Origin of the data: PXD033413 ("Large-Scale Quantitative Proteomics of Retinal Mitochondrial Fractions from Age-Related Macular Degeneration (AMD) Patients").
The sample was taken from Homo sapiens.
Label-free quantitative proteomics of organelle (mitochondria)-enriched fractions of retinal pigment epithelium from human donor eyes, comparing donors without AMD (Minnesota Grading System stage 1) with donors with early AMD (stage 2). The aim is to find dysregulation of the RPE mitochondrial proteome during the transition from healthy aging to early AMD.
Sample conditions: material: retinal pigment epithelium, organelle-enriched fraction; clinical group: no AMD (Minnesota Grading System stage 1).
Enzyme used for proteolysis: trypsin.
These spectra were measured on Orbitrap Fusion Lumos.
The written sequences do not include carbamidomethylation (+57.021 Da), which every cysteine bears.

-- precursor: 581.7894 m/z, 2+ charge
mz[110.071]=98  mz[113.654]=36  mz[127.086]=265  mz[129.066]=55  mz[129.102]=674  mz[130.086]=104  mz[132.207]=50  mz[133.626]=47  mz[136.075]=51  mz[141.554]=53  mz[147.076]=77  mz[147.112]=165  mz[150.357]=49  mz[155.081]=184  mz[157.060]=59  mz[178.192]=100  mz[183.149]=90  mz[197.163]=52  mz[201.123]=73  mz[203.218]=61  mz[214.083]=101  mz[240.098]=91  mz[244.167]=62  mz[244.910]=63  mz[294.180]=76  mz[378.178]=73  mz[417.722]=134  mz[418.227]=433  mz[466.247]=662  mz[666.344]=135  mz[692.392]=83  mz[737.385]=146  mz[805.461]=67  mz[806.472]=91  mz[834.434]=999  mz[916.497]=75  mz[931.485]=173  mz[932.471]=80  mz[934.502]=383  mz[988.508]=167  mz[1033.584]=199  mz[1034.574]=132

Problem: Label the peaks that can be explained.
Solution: y1 +K at 147.112, y4 +PSS at 418.227, y6 +TF at 666.344, y7 +A at 737.385, y8 +P at 834.434, y8^2+ at 417.722, y9 +P at 931.485, y9^2+ at 466.247, y10 +G at 988.508, y1-H2O at 129.102, y1-NH3 at 130.086, b2-H2O at 157.060, b3-H2O at 214.083, a2 at 147.076, int. GP-CO at 127.086, int. GP at 155.081

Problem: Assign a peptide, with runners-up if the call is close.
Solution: SSGPPATFPSSK (99%)

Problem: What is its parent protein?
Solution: 2-oxoglutarate dehydrogenase-like, mitochondrial (OGDHL, Q9ULD0), residues 33 to 44.